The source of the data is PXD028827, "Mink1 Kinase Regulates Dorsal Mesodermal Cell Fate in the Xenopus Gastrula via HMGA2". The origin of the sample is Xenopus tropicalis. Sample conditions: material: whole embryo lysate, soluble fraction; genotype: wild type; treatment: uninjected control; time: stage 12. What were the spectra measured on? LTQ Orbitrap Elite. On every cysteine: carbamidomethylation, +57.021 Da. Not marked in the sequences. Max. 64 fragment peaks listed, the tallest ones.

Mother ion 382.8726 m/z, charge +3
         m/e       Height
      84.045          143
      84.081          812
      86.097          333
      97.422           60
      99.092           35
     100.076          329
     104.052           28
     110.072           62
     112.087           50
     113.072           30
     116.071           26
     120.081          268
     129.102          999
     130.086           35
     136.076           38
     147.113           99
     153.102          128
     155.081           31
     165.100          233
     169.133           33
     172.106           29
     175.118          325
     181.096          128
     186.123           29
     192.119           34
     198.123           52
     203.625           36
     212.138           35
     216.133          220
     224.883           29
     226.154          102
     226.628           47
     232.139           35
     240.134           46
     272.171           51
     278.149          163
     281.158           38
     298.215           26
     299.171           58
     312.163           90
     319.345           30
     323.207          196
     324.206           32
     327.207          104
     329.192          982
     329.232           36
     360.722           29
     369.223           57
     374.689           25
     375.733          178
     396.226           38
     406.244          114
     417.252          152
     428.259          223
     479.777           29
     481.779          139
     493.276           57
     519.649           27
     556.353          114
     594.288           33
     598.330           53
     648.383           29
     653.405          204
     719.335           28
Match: SKT[+79.9663]PPKVPGR (high)
Molecular formula: C47H84N15O16P | Theoretical neutral mass: 1145.5958 Da | Precursor mass error: +0.1 ppm | Intensity explained: 51%
Ion assignments:
  84.08 imm K-NH3
  112.09 imm R-NH3
  165.10 y3^2+
  175.12 y1
  198.12 b2-H2O
  216.13 b2
  232.14 y2
  299.17 b3-H3PO4
  312.16 y3-NH3
  323.21 internal PPK
  324.21 internal PPK 13C
  327.21 y6^2+
  329.19 y3
  360.72 b7-H3PO4^2+
  375.73 y7^2+
  396.23 b4-H3PO4
  417.25 y8-H3PO4^2+
  428.26 y4
  493.28 b5-H3PO4
  556.35 y5
  653.41 y6